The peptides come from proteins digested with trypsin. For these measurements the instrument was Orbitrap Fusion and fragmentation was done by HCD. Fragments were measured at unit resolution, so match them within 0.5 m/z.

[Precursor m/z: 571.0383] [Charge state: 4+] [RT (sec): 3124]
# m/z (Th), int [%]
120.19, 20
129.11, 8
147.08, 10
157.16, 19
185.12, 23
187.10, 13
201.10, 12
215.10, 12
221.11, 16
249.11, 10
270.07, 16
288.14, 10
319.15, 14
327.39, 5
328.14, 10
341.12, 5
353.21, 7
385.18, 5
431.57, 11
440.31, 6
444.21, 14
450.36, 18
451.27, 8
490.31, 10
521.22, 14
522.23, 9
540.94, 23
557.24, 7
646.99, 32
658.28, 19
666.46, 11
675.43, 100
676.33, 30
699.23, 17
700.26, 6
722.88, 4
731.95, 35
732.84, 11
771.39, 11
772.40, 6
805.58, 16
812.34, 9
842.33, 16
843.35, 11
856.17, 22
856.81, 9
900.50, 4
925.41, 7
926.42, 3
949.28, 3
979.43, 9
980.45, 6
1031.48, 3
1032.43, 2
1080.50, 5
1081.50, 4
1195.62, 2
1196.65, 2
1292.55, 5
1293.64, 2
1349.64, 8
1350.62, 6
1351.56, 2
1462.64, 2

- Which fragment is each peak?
  y1 (147.08); y3 (319.15); y5 (521.22); y6 (658.28); y7 (771.39); y8 (842.33); y9 (979.43); y9(2+) (490.31); y10 (1080.50); y10(2+) (540.94); y11 (1195.62); y12 (1292.55); y12(2+) (646.99); y12(3+) (431.57); y13 (1349.64); y13(2+) (675.43); y14 (1462.64); y14(2+) (731.95); y15(2+) (805.58); y16(2+) (856.17); y18(2+) (949.28); b2 (185.12); b4 (385.18); b16(2+) (812.34); y1-H2O (129.11); y13-H2O(2+) (666.46); y14-H2O(2+) (722.88); a2 (157.16); a5 (444.21); imm(F) (120.19); y7 M+1 (772.40); y8 M+1 (843.35); y9 M+1 (980.45); y12 M+1 (1293.64); y13 M+1 (1350.62)

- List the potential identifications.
  LAAESVTFIGPDTHAIHAMGDK (99%)

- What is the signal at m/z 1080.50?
  You are looking at y10 at m/z 1080.50, which corresponds to the last 10 residues (THAIHAMGDK), charge 1+.

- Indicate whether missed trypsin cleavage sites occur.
  No.

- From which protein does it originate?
  Propionyl-CoA carboxylase alpha chain, mitochondrial (pcca.L, A0A1L8HH71), residues 152 to 173.